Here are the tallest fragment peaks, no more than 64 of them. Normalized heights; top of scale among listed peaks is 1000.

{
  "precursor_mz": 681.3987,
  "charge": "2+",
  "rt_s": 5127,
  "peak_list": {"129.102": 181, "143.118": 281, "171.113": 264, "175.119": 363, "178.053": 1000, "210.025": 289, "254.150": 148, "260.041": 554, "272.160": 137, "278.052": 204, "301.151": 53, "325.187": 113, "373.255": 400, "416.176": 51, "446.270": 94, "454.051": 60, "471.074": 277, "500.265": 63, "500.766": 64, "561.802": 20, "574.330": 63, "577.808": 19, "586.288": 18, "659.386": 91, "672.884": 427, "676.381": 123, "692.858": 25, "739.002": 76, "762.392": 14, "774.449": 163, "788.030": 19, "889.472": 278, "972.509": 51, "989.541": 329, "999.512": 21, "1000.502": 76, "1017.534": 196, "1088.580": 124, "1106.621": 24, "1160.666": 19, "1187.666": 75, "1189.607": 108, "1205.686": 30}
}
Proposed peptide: RVFGVTTLDVVR (90%)
Modified residues: none | Chemical formula: C61H104N18O17 | Calculated mass: 1360.7827 Da | Share of listed intensity explained: 24% | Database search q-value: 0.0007 | From protein: Malate dehydrogenase, mitochondrial (mdh-2, O02640) | Position in protein: 169-180 | Protein's organism: Caenorhabditis elegans | Precursor neutral mass: 1360.783 Da | Residues the ladder does not order: F3-D9
What each peak is: y1 (175.119); y3 (373.255); precursor-NH3++ (672.884); b9-NH3 (972.509); b9 (989.541); y10 (1106.621); b11 (1187.666); y11 (1205.686)

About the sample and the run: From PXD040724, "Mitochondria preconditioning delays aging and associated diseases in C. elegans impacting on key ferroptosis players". Sample from Caenorhabditis elegans. The peptides come from proteins digested with trypsin. The data come from Q Exactive.